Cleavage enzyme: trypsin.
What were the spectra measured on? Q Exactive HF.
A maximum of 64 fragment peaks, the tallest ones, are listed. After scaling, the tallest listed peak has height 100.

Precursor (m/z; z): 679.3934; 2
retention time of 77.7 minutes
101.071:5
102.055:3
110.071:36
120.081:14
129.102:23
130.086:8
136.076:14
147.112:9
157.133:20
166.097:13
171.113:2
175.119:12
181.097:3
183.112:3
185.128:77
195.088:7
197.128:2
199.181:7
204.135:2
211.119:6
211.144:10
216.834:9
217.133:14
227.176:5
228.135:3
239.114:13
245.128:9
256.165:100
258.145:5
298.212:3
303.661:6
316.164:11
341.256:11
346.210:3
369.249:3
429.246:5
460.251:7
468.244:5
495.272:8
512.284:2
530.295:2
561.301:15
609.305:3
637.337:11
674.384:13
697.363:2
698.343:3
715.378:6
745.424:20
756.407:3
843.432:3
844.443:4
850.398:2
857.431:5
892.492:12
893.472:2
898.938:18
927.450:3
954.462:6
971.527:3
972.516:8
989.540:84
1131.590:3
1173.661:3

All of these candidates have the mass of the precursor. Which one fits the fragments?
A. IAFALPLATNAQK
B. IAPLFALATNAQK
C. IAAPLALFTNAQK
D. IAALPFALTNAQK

D; IAALPFALTNAQK.

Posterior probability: 0.99
Fragment ions:
imm. Q: 101.071
imm. F: 120.081
y1-H2O: 129.102
y1-NH3: 130.086
y1: 147.112
a2: 157.133
b2: 185.128
int. LP: 211.144
int. PF-CO: 217.133
int. PF: 245.128
b3: 256.165
y2-NH3: 258.145
int. PFA: 316.164
a4: 341.256
y3: 346.210
b4: 369.249
int. ALPF: 429.246
y4: 460.251
y9++: 495.272
int. PFALT: 530.295
y5: 561.301
y6: 674.384
y7: 745.424
y8: 892.492
y9-H2O: 971.527
y9-NH3: 972.516
y9: 989.540
y11: 1173.661